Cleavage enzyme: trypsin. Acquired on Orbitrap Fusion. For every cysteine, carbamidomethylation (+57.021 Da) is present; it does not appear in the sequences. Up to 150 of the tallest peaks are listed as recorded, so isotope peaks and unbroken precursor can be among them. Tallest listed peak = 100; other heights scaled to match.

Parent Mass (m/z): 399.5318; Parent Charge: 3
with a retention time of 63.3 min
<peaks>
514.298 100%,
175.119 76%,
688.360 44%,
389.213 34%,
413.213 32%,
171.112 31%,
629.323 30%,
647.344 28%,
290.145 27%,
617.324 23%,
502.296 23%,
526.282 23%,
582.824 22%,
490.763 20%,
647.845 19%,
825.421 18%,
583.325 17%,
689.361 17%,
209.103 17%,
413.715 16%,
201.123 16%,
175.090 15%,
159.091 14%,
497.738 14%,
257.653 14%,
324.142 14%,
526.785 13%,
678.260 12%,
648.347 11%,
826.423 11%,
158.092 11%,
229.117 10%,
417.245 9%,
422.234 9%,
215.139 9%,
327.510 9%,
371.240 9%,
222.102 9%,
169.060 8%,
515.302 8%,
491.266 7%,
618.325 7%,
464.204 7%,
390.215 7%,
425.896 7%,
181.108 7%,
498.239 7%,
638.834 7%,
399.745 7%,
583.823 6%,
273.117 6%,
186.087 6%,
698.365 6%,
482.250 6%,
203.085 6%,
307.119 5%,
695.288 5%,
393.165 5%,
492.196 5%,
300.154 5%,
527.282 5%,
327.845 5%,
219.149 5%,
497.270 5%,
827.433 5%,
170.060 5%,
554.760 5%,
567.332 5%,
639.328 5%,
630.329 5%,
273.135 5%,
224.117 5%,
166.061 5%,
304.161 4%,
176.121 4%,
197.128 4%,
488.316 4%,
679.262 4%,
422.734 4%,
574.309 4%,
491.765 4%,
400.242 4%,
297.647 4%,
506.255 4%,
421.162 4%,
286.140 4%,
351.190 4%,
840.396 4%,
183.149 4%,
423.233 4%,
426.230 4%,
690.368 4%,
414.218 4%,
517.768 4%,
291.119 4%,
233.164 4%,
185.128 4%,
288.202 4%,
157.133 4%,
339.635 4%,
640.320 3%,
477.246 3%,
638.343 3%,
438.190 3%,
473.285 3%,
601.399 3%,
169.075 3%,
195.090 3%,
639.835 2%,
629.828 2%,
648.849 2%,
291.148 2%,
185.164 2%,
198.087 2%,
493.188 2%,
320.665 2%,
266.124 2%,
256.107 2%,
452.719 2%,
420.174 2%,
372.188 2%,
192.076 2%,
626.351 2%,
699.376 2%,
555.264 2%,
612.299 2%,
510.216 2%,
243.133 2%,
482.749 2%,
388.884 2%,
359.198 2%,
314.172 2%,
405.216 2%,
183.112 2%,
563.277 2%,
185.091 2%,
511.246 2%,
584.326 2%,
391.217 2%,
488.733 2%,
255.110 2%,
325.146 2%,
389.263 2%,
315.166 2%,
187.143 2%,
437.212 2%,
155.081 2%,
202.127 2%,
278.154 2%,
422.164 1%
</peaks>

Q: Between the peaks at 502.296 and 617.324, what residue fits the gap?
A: Gap: 115.028 | Match: aspartate (D) | Residue mass: 115.027

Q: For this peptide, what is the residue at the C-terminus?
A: Arginine [R].

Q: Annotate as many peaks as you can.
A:
175.119,y1 +R
290.145,y2 +D
389.213,y3 +V
502.296,y4 +I
617.324,y5 +D
688.360,y6 +A
825.421,y7 +H
413.213,y7++
506.255,y8++ +W
563.277,y9++ +N
186.087,b2 +AN
695.288,b6
273.117,y2-NH3
372.188,y3-NH3
497.738,y8-NH3++
554.760,y9-NH3++
169.060,b2-NH3
492.196,b4-NH3
678.260,b6-NH3
339.635,b6-NH3++
158.092,a2
300.154,int. ADI
437.212,int. HADI
438.190,int. NWH
159.091,immonium W
176.121,y1 iso1
291.148,y2 iso1
390.215,y3 iso1
391.217,y3 iso2
413.715,y7++ iso1
414.218,y7++ iso2
498.239,y8-NH3++ iso1
555.264,y9-NH3++ iso1
618.325,y5 iso1
679.262,b6-NH3 iso1
689.361,y6 iso1
690.368,y6 iso2
826.423,y7 iso1
827.433,y7 iso2

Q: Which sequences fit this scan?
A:
- ANWHADIVDR | secure, 99%
Probably mixed in: GIDPLER [z=2] - b2 171.112, b3 286.140, y2 304.161, y3 417.245, y4 514.298, y5 629.323